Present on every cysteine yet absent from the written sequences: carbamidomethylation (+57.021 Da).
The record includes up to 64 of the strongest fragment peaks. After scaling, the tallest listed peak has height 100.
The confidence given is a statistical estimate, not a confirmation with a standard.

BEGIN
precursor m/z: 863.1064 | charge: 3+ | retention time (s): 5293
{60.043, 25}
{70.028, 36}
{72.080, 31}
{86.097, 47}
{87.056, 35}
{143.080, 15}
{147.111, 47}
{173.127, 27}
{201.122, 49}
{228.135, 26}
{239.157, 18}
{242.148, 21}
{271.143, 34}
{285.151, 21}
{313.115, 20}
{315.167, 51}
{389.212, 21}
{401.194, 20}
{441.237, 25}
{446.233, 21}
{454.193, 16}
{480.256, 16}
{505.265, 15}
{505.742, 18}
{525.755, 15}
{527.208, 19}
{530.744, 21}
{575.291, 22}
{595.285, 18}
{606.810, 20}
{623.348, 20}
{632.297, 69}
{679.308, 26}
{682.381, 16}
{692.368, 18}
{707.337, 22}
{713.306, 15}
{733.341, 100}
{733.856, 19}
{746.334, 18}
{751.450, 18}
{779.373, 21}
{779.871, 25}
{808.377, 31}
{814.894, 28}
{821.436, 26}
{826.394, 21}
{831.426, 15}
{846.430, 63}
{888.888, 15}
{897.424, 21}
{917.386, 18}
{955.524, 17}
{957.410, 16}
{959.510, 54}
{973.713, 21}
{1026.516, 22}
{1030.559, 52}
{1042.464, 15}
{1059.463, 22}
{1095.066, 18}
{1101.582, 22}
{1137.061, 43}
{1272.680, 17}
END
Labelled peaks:
72.080: V immonium
86.097: L/I immonium
87.056: N immonium
143.080: int(AA)
147.111: y1
173.127: a2
201.122: b2
228.135: int(IN)
242.148: int(AVA)
315.167: b3
389.212: y3
446.233: y4
480.256: y9++
606.810: y12-NH3++
632.297: y6
733.341: y7
808.377: b8-H2O
826.394: b8
846.430: y8
897.424: b9
959.510: y9
1030.559: y10
1042.464: b10-H2O
1101.582: y11
1137.061: y23++
Likeliest peptide: SINPDEAVAYGAAVQAAILTGEGNQK - 99%
Theoretical neutral mass: 2586.2926 Da
Error: +1.9 ppm
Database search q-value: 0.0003
Precursor neutral mass: 2586.297 Da
Residues whose order the peaks leave open: S1-I2, P4-V8, Y10-Q15, G21-E22, N24-Q25

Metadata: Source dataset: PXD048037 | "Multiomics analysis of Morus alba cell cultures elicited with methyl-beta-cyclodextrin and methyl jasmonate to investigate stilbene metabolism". Sample: Morus alba. Conditions of this sample: material: suspension culture cells; extract: total protein, phenol extraction, tryptic digest; time: 24 h. Protease for the digest: trypsin. Acquisition: CID on 6550 iFunnel Q-TOF LC/MS.